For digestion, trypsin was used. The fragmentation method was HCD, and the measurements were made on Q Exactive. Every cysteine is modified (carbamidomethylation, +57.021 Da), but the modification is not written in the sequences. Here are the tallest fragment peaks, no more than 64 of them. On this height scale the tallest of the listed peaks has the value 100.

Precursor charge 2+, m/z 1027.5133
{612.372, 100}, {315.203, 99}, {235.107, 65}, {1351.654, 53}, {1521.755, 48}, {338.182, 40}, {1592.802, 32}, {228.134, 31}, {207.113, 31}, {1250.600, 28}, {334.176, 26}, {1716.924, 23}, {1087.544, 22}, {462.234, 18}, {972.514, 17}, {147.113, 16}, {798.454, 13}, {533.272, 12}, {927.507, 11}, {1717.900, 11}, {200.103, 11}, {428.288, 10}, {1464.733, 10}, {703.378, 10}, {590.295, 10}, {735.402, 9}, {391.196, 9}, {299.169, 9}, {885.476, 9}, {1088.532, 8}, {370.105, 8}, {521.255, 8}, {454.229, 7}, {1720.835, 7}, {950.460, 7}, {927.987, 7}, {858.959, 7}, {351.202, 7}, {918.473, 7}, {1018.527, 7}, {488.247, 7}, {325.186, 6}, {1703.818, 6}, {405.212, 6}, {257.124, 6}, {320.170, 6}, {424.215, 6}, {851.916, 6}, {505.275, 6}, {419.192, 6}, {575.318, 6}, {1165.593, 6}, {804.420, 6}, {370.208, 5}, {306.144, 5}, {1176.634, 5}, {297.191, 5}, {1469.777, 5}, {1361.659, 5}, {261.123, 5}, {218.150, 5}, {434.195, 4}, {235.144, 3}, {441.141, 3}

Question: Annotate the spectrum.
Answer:
147.11 → y1
200.10 → internal QA
207.11 → a2
218.15 → y2
228.13 → internal VQ
235.11 → b2
257.12 → internal QAG
297.19 → y3-H2O
299.17 → internal VQA
315.20 → y3
334.18 → b3
370.21 → internal QAGL
391.20 → internal YVQ
428.29 → y4
462.23 → b4
505.28 → a5
533.27 → b5
590.30 → b6
612.37 → y6
703.38 → b7
798.45 → y7
804.42 → b8
851.92 → y16-H2O(2+)
885.48 → y8
950.46 → b9-NH3
972.51 → y9
1087.54 → y10
1250.60 → y11
1351.65 → y12
1464.73 → y13
1521.76 → y14
1592.80 → y15
1703.82 → y16-NH3
1720.84 → y16

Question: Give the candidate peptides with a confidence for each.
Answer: AYVQAGLTYDSSWPSLPAK
Probability: 99%
Other contenders: -

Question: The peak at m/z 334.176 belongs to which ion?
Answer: You are looking at b3 at m/z 334.176, which corresponds to the first 3 residues (AYV), charge 1+.

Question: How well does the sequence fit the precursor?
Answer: The error is -1.8 ppm, given a calculated m/z of 1027.5151.

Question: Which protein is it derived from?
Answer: NodB homology domain-containing protein (PSYICH_LOCUS761, A0A9P0G6C4), residues 174 to 192.